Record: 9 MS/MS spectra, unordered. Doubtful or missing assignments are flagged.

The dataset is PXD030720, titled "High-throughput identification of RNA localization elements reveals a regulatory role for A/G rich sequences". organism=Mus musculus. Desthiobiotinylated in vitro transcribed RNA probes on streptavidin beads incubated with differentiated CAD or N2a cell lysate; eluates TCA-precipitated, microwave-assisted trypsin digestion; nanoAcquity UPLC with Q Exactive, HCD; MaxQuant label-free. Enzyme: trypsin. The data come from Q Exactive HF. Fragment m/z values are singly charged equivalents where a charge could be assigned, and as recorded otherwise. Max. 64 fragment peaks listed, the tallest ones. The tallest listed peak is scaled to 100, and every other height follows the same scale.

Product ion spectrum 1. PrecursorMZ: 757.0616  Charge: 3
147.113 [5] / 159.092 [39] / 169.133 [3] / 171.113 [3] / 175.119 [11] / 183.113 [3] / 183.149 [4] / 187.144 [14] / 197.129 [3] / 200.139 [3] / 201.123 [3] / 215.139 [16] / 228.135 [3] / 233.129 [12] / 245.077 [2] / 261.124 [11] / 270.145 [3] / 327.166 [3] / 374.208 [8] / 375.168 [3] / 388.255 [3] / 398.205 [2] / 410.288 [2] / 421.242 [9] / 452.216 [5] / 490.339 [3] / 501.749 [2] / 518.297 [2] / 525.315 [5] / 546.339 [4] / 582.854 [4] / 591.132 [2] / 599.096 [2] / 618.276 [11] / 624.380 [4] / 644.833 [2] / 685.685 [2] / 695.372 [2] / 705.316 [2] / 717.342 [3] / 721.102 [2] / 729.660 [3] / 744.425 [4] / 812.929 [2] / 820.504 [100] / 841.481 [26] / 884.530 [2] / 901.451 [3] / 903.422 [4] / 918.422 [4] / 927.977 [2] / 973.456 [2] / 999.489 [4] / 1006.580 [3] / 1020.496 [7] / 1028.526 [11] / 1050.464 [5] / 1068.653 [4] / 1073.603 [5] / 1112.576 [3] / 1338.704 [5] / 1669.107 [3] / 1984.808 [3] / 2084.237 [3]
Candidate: LTPYLEDVSGGMWPVVHIQK (confidence 90%)
Formula: C105H161N25O29S
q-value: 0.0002
Order not shown by the fragments: L1-T2, P3-V8, S9-M12, P14-V15, I18-Q19
Fragment matches:
147.113 [5] "y1" / 159.092 [39] "W immonium" / 169.133 [3] "n/a" / 171.113 [3] "n/a" / 175.119 [11] "n/a" / 183.113 [3] "n/a" / 183.149 [4] "n/a" / 187.144 [14] "a2" / 197.129 [3] "b2-H2O" / 200.139 [3] "n/a" / 201.123 [3] "n/a" / 215.139 [16] "b2" / 228.135 [3] "n/a" / 233.129 [12] "int(PY-CO)" / 245.077 [2] "int(ED)" / 261.124 [11] "int(PY)" / 270.145 [3] "n/a" / 327.166 [3] "n/a" / 374.208 [8] "int(PYL)" / 375.168 [3] "n/a" / 388.255 [3] "y3" / 398.205 [2] "n/a" / 410.288 [2] "n/a" / 421.242 [9] "n/a" / 452.216 [5] "n/a" / 490.339 [3] "n/a" / 501.749 [2] "n/a" / 518.297 [2] "n/a" / 525.315 [5] "y4" / 546.339 [4] "int(PVVHI)" / 582.854 [4] "n/a" / 591.132 [2] "n/a" / 599.096 [2] "n/a" / 618.276 [11] "int(PYLED)" / 624.380 [4] "y5" / 644.833 [2] "n/a" / 685.685 [2] "y18³⁺" / 695.372 [2] "n/a" / 705.316 [2] "n/a" / 717.342 [3] "int(PYLEDV)" / 721.102 [2] "n/a" / 729.660 [3] "n/a" / 744.425 [4] "n/a" / 812.929 [2] "n/a" / 820.504 [100] "y7" / 841.481 [26] "n/a" / 884.530 [2] "n/a" / 901.451 [3] "n/a" / 903.422 [4] "n/a" / 918.422 [4] "n/a" / 927.977 [2] "n/a" / 973.456 [2] "n/a" / 999.489 [4] "n/a" / 1006.580 [3] "y8" / 1020.496 [7] "n/a" / 1028.526 [11] "n/a" / 1050.464 [5] "n/a" / 1068.653 [4] "n/a" / 1073.603 [5] "n/a" / 1112.576 [3] "n/a" / 1338.704 [5] "y12" / 1669.107 [3] "n/a" / 1984.808 [3] "n/a" / 2084.237 [3] "n/a"

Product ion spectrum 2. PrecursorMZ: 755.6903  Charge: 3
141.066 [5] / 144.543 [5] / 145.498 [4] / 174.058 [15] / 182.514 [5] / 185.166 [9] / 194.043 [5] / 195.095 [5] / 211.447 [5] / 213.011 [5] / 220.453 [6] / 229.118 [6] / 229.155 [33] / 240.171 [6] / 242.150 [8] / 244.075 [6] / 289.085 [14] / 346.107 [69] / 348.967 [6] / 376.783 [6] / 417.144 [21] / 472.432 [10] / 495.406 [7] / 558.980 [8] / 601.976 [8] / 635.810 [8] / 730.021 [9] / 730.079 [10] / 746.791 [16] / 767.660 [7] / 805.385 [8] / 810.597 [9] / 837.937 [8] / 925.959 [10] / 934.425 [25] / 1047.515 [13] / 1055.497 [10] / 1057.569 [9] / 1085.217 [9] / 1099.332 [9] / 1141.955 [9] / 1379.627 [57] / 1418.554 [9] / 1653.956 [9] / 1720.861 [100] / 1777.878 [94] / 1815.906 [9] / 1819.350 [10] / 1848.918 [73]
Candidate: (+42.01)-MDGAAGPGEGPAHETLQTLSQR (confidence 90%)
Formula: C93H149N29O35S
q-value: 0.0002
Order not shown by the fragments: P7-R22
Fragment matches:
141.066 [5] "n/a" / 144.543 [5] "n/a" / 145.498 [4] "n/a" / 174.058 [15] "b1" / 182.514 [5] "n/a" / 185.166 [9] "n/a" / 194.043 [5] "n/a" / 195.095 [5] "n/a" / 211.447 [5] "n/a" / 213.011 [5] "n/a" / 220.453 [6] "n/a" / 229.118 [6] "n/a" / 229.155 [33] "n/a" / 240.171 [6] "n/a" / 242.150 [8] "int(LQ)" / 244.075 [6] "n/a" / 289.085 [14] "b2" / 346.107 [69] "b3" / 348.967 [6] "n/a" / 376.783 [6] "n/a" / 417.144 [21] "b4" / 472.432 [10] "n/a" / 495.406 [7] "n/a" / 558.980 [8] "n/a" / 601.976 [8] "n/a" / 635.810 [8] "n/a" / 730.021 [9] "n/a" / 730.079 [10] "n/a" / 746.791 [16] "n/a" / 767.660 [7] "n/a" / 805.385 [8] "n/a" / 810.597 [9] "n/a" / 837.937 [8] "n/a" / 925.959 [10] "n/a" / 934.425 [25] "n/a" / 1047.515 [13] "n/a" / 1055.497 [10] "n/a" / 1057.569 [9] "y9-H2O" / 1085.217 [9] "n/a" / 1099.332 [9] "n/a" / 1141.955 [9] "n/a" / 1379.627 [57] "n/a" / 1418.554 [9] "n/a" / 1653.956 [9] "n/a" / 1720.861 [100] "y16" / 1777.878 [94] "y17" / 1815.906 [9] "n/a" / 1819.350 [10] "n/a" / 1848.918 [73] "y18"

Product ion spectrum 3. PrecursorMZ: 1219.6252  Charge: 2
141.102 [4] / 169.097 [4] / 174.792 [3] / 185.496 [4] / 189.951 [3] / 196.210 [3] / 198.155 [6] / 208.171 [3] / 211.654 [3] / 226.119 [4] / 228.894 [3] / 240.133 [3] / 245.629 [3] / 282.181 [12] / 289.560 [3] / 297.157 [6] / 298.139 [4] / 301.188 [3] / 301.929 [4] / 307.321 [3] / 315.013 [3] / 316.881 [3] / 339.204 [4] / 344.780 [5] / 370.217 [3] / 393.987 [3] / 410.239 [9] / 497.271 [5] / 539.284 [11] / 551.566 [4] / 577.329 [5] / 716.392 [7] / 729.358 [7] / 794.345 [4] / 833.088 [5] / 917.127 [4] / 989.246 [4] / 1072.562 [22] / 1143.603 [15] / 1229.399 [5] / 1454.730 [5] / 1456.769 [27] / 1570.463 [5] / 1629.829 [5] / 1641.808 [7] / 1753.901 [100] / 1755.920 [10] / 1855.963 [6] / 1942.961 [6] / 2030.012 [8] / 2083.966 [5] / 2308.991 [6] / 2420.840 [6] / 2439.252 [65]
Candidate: GAPAISSTPAEAELAGEGISINTGPK (confidence 90%)
Formula: C104H172N28O39
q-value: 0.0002
Order not shown by the fragments: G1-P3, S7-T8, P9-E11, A12-L14, G16-I19, S20-T23, G24-K26
Fragment matches:
141.102 [4] "int(AP-CO)" / 169.097 [4] "int(AP)" / 174.792 [3] "n/a" / 185.496 [4] "n/a" / 189.951 [3] "n/a" / 196.210 [3] "n/a" / 198.155 [6] "n/a" / 208.171 [3] "n/a" / 211.654 [3] "n/a" / 226.119 [4] "b3" / 228.894 [3] "n/a" / 240.133 [3] "int(APA)" / 245.629 [3] "n/a" / 282.181 [12] "int(PAI)" / 289.560 [3] "n/a" / 297.157 [6] "b4" / 298.139 [4] "int(PAE)" / 301.188 [3] "y3" / 301.929 [4] "n/a" / 307.321 [3] "n/a" / 315.013 [3] "n/a" / 316.881 [3] "n/a" / 339.204 [4] "n/a" / 344.780 [5] "n/a" / 370.217 [3] "n/a" / 393.987 [3] "n/a" / 410.239 [9] "b5" / 497.271 [5] "b6" / 539.284 [11] "n/a" / 551.566 [4] "n/a" / 577.329 [5] "n/a" / 716.392 [7] "y7" / 729.358 [7] "n/a" / 794.345 [4] "n/a" / 833.088 [5] "n/a" / 917.127 [4] "n/a" / 989.246 [4] "n/a" / 1072.562 [22] "y11" / 1143.603 [15] "y12" / 1229.399 [5] "n/a" / 1454.730 [5] "n/a" / 1456.769 [27] "y15" / 1570.463 [5] "n/a" / 1629.829 [5] "n/a" / 1641.808 [7] "n/a" / 1753.901 [100] "y18" / 1755.920 [10] "n/a" / 1855.963 [6] "n/a" / 1942.961 [6] "n/a" / 2030.012 [8] "n/a" / 2083.966 [5] "n/a" / 2308.991 [6] "n/a" / 2420.840 [6] "n/a" / 2439.252 [65] "n/a"

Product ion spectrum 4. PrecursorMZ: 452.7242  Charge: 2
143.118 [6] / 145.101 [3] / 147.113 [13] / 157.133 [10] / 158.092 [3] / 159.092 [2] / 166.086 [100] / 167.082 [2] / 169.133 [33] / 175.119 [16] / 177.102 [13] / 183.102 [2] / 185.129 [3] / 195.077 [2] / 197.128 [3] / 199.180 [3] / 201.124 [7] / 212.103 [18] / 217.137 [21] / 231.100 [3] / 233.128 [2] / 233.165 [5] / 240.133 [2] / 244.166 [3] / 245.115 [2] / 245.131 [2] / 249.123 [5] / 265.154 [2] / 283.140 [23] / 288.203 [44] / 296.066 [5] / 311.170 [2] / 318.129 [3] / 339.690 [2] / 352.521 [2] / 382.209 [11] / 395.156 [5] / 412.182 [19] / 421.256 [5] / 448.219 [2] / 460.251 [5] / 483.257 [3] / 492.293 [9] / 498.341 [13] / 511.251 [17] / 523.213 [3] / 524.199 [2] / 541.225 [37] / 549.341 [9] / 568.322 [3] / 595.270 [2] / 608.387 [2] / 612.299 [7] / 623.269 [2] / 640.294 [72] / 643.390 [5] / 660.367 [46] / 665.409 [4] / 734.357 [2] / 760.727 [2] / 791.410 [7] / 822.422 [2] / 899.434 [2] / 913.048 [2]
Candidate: VPNAEEVF (confidence 99%)
Formula: C41H61N9O14
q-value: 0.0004
Order not shown by the fragments: V1-P2
Fragment matches:
143.118 [6] "n/a" / 145.101 [3] "n/a" / 147.113 [13] "n/a" / 157.133 [10] "n/a" / 158.092 [3] "n/a" / 159.092 [2] "n/a" / 166.086 [100] "y1" / 167.082 [2] "n/a" / 169.133 [33] "a2" / 175.119 [16] "n/a" / 177.102 [13] "n/a" / 183.102 [2] "n/a" / 185.129 [3] "n/a" / 195.077 [2] "n/a" / 197.128 [3] "b2" / 199.180 [3] "n/a" / 201.124 [7] "n/a" / 212.103 [18] "n/a" / 217.137 [21] "n/a" / 231.100 [3] "n/a" / 233.128 [2] "n/a" / 233.165 [5] "n/a" / 240.133 [2] "n/a" / 244.166 [3] "n/a" / 245.115 [2] "n/a" / 245.131 [2] "n/a" / 249.123 [5] "n/a" / 265.154 [2] "y2" / 283.140 [23] "int(PNA)" / 288.203 [44] "n/a" / 296.066 [5] "n/a" / 311.170 [2] "b3" / 318.129 [3] "n/a" / 339.690 [2] "n/a" / 352.521 [2] "n/a" / 382.209 [11] "b4" / 395.156 [5] "n/a" / 412.182 [19] "int(PNAE)" / 421.256 [5] "n/a" / 448.219 [2] "n/a" / 460.251 [5] "n/a" / 483.257 [3] "a5" / 492.293 [9] "n/a" / 498.341 [13] "n/a" / 511.251 [17] "b5" / 523.213 [3] "n/a" / 524.199 [2] "n/a" / 541.225 [37] "int(PNAEE)" / 549.341 [9] "n/a" / 568.322 [3] "n/a" / 595.270 [2] "n/a" / 608.387 [2] "n/a" / 612.299 [7] "a6" / 623.269 [2] "b6-NH3" / 640.294 [72] "b6" / 643.390 [5] "n/a" / 660.367 [46] "n/a" / 665.409 [4] "n/a" / 734.357 [2] "n/a" / 760.727 [2] "n/a" / 791.410 [7] "n/a" / 822.422 [2] "n/a" / 899.434 [2] "n/a" / 913.048 [2] "n/a"

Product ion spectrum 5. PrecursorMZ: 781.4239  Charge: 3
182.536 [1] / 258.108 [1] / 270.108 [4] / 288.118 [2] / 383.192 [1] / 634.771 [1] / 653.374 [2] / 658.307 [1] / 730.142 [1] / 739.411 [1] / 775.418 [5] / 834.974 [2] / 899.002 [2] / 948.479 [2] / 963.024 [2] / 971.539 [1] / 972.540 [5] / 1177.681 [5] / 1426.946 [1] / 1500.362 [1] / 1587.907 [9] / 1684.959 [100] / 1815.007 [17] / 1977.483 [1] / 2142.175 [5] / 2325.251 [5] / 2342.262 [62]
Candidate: EASLQEPPGKQPAAGLPGRPVSR (confidence 90%)
Formula: C101H168N32O32
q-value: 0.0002
Order not shown by the fragments: E1-A2, Q5-E6, P8-K10, P12-R23
Fragment matches:
182.536 [1] "n/a" / 258.108 [1] "int(QE)" / 270.108 [4] "b3-H2O" / 288.118 [2] "b3" / 383.192 [1] "b4-H2O" / 634.771 [1] "n/a" / 653.374 [2] "y13²⁺" / 658.307 [1] "b6" / 730.142 [1] "n/a" / 739.411 [1] "n/a" / 775.418 [5] "prec-H2O³⁺" / 834.974 [2] "n/a" / 899.002 [2] "y18-NH3²⁺" / 948.479 [2] "n/a" / 963.024 [2] "y19-NH3²⁺" / 971.539 [1] "y19²⁺" / 972.540 [5] "n/a" / 1177.681 [5] "y12" / 1426.946 [1] "n/a" / 1500.362 [1] "n/a" / 1587.907 [9] "y16" / 1684.959 [100] "y17" / 1815.007 [17] "n/a" / 1977.483 [1] "n/a" / 2142.175 [5] "y21" / 2325.251 [5] "n/a" / 2342.262 [62] "prec"

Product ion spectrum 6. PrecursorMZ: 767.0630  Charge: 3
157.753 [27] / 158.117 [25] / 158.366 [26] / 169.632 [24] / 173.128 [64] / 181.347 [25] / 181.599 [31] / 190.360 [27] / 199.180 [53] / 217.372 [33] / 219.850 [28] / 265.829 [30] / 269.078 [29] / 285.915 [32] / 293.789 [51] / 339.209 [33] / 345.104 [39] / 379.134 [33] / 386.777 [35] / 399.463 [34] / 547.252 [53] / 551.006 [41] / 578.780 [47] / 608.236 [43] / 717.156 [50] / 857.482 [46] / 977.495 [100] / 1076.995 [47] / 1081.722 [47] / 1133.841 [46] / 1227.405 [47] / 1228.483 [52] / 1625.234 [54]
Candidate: EQEQALAAMLAGILWAAGEAQK (confidence 55%); else GPRGSSSGSRGGAAPGPRPGLGAHR (confidence 10%)
Different peptides fit this precursor.
Fragment matches under the best match:
157.753 [27] "n/a" / 158.117 [25] "n/a" / 158.366 [26] "n/a" / 169.632 [24] "n/a" / 173.128 [64] "n/a" / 181.347 [25] "n/a" / 181.599 [31] "n/a" / 190.360 [27] "n/a" / 199.180 [53] "n/a" / 217.372 [33] "n/a" / 219.850 [28] "n/a" / 265.829 [30] "n/a" / 269.078 [29] "n/a" / 285.915 [32] "n/a" / 293.789 [51] "n/a" / 339.209 [33] "n/a" / 345.104 [39] "n/a" / 379.134 [33] "n/a" / 386.777 [35] "n/a" / 399.463 [34] "n/a" / 547.252 [53] "n/a" / 551.006 [41] "n/a" / 578.780 [47] "n/a" / 608.236 [43] "n/a" / 717.156 [50] "n/a" / 857.482 [46] "y17²⁺" / 977.495 [100] "n/a" / 1076.995 [47] "n/a" / 1081.722 [47] "n/a" / 1133.841 [46] "n/a" / 1227.405 [47] "n/a" / 1228.483 [52] "n/a" / 1625.234 [54] "n/a"

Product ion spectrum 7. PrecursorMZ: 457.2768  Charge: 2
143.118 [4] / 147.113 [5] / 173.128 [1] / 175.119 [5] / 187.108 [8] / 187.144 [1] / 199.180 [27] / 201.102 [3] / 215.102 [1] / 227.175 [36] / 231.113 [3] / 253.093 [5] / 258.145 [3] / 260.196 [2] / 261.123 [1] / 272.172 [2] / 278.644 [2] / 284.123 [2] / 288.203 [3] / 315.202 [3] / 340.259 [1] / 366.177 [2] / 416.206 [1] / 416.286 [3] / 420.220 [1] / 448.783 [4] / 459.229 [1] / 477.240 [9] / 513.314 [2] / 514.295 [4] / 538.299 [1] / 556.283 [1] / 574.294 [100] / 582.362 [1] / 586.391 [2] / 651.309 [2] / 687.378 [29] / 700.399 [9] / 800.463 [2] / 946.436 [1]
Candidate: LLLPGTGSR (confidence 99%)
Formula: C40H72N12O12
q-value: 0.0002
Order not shown by the fragments: T6-S8
Fragment matches:
143.118 [4] "n/a" / 147.113 [5] "n/a" / 173.128 [1] "n/a" / 175.119 [5] "y1" / 187.108 [8] "n/a" / 187.144 [1] "n/a" / 199.180 [27] "a2" / 201.102 [3] "n/a" / 215.102 [1] "n/a" / 227.175 [36] "b2" / 231.113 [3] "n/a" / 253.093 [5] "n/a" / 258.145 [3] "n/a" / 260.196 [2] "n/a" / 261.123 [1] "n/a" / 272.172 [2] "n/a" / 278.644 [2] "y6-H2O²⁺" / 284.123 [2] "n/a" / 288.203 [3] "n/a" / 315.202 [3] "n/a" / 340.259 [1] "b3" / 366.177 [2] "n/a" / 416.206 [1] "n/a" / 416.286 [3] "n/a" / 420.220 [1] "y4" / 448.783 [4] "n/a" / 459.229 [1] "y5-H2O" / 477.240 [9] "y5" / 513.314 [2] "n/a" / 514.295 [4] "n/a" / 538.299 [1] "n/a" / 556.283 [1] "y6-H2O" / 574.294 [100] "y6" / 582.362 [1] "n/a" / 586.391 [2] "n/a" / 651.309 [2] "n/a" / 687.378 [29] "y7" / 700.399 [9] "n/a" / 800.463 [2] "y8" / 946.436 [1] "n/a"

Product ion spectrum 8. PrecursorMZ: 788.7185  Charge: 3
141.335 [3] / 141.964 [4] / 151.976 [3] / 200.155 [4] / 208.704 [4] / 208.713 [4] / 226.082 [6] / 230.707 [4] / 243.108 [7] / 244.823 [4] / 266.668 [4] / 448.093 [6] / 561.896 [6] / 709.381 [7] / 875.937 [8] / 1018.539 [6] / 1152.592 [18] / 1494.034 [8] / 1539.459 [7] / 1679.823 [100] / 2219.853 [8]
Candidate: NQQNTVPSQSQPTTDKFQTSK (confidence 60%)
Fragment matches:
141.335 [3] "n/a" / 141.964 [4] "n/a" / 151.976 [3] "n/a" / 200.155 [4] "n/a" / 208.704 [4] "n/a" / 208.713 [4] "n/a" / 226.082 [6] "b2-NH3" / 230.707 [4] "n/a" / 243.108 [7] "b2" / 244.823 [4] "n/a" / 266.668 [4] "n/a" / 448.093 [6] "n/a" / 561.896 [6] "n/a" / 709.381 [7] "n/a" / 875.937 [8] "n/a" / 1018.539 [6] "n/a" / 1152.592 [18] "y10" / 1494.034 [8] "n/a" / 1539.459 [7] "n/a" / 1679.823 [100] "y15" / 2219.853 [8] "n/a"

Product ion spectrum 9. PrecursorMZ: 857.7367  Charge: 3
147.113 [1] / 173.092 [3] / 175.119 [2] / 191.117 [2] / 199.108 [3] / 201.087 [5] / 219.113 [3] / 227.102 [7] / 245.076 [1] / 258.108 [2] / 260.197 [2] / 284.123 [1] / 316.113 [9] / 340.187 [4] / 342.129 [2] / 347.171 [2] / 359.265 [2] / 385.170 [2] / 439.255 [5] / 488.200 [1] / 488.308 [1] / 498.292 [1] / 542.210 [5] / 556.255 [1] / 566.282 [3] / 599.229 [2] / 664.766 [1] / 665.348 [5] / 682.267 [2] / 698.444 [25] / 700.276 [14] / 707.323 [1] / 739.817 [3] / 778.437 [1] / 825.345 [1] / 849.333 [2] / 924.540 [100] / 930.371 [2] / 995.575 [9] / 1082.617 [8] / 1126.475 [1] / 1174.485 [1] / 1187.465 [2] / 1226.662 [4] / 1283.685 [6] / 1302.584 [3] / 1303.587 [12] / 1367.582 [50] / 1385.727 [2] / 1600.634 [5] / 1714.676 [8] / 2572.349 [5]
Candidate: AEDPEGTTEQETGGSSAPEPLEVIK (confidence 99%)
Formula: C107H171N27O46
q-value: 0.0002
Order not shown by the fragments: A1-E2, P4-E5, T8-E9, Q10-E11, G14-S15, P18-E19, P20-L21
Fragment matches:
147.113 [1] "y1" / 173.092 [3] "a2" / 175.119 [2] "n/a" / 191.117 [2] "n/a" / 199.108 [3] "int(PE-CO)" / 201.087 [5] "b2" / 219.113 [3] "n/a" / 227.102 [7] "int(PE)" / 245.076 [1] "int(ED)" / 258.108 [2] "int(EQ)" / 260.197 [2] "y2" / 284.123 [1] "int(PEG)" / 316.113 [9] "b3" / 340.187 [4] "int(EPL)" / 342.129 [2] "int(EDP)" / 347.171 [2] "n/a" / 359.265 [2] "y3" / 385.170 [2] "int(PEGT)" / 439.255 [5] "int(PLEV)" / 488.200 [1] "int(TEQE)" / 488.308 [1] "y4" / 498.292 [1] "y9²⁺" / 542.210 [5] "b5" / 556.255 [1] "n/a" / 566.282 [3] "int(PEPLE)" / 599.229 [2] "b6" / 664.766 [1] "n/a" / 665.348 [5] "int(PEPLEV)" / 682.267 [2] "b7-H2O" / 698.444 [25] "y6" / 700.276 [14] "b7" / 707.323 [1] "n/a" / 739.817 [3] "n/a" / 778.437 [1] "n/a" / 825.345 [1] "n/a" / 849.333 [2] "n/a" / 924.540 [100] "y8" / 930.371 [2] "b9" / 995.575 [9] "y9" / 1082.617 [8] "y10" / 1126.475 [1] "n/a" / 1174.485 [1] "n/a" / 1187.465 [2] "b11" / 1226.662 [4] "y12" / 1283.685 [6] "y13" / 1302.584 [3] "n/a" / 1303.587 [12] "n/a" / 1367.582 [50] "n/a" / 1385.727 [2] "n/a" / 1600.634 [5] "n/a" / 1714.676 [8] "n/a" / 2572.349 [5] "n/a"